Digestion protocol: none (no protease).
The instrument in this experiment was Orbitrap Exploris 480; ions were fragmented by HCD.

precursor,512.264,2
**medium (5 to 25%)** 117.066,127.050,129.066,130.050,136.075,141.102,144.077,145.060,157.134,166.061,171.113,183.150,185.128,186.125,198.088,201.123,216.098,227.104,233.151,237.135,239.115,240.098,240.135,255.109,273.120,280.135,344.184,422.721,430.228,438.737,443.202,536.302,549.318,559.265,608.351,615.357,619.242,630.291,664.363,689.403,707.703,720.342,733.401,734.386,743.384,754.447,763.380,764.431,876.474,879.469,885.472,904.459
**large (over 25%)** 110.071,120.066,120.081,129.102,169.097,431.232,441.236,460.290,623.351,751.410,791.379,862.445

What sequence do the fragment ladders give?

At charge 2+, a precursor m/z of 512.264 gives a neutral mass of 1022.513 Da.

y ions: C-terminus first, starting mass water plus a proton (19.018):
y1 120.066: +101.048 = T
y2 233.151: +113.085 = L/I
y4 460.290: +227.139 = a gap, perhaps A + R, or L/I + N, or Q + V
y5 623.351: +163.061 = Y
y6 751.410: +128.059 = Q
y7 879.469: +128.059 = Q
MH+ - last y ion: 144.05 = a gap, perhaps G + S

Stepping through the b ions from the N-terminus, beginning from a proton (1.007):
b2 145.060: +144.053 = a gap, perhaps G + S
b3 273.120: +128.060 = Q
b? 720.342: +447.222 = a gap that this step does not resolve
b? 791.379: +71.037 = A
b? 904.459: +113.080 = L/I
Gap from the last b ion to MH+ - H2O: 101.05 = T

b 720.342 plus y 460.290 differs from the neutral mass plus two protons by 156.10 = R

Together the steps give (144.053 Da)QQYRALT, with each open stretch written as its mass. Any L could be I.

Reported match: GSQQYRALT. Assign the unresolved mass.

Gap 144.053 -> GS (144.053)
Total: 1022.515 Da calculated, 1022.513 Da from the precursor.

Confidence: 99%
Fragment annotation: 117.066 (a2) | 120.066 (y1) | 127.050 (b2-H2O) | 136.075 (Imm-Y) | 145.060 (b2) | 157.134 (AL-CO internal) | 185.128 (AL internal) | 198.088 (SQ-H2O internal) | 216.098 (SQ internal) | 233.151 (y2) | 255.109 (b3-H2O) | 273.120 (b3) | 431.232 (y7-H2O++) | 460.290 (y4) | 623.351 (y5) | 720.342 (b6) | 733.401 (y6-H2O) | 734.386 (y6-NH3) | 751.410 (y6) | 763.380 (a7) | 791.379 (b7) | 862.445 (y7-NH3) | 876.474 (a8) | 879.469 (y7) | 904.459 (b8)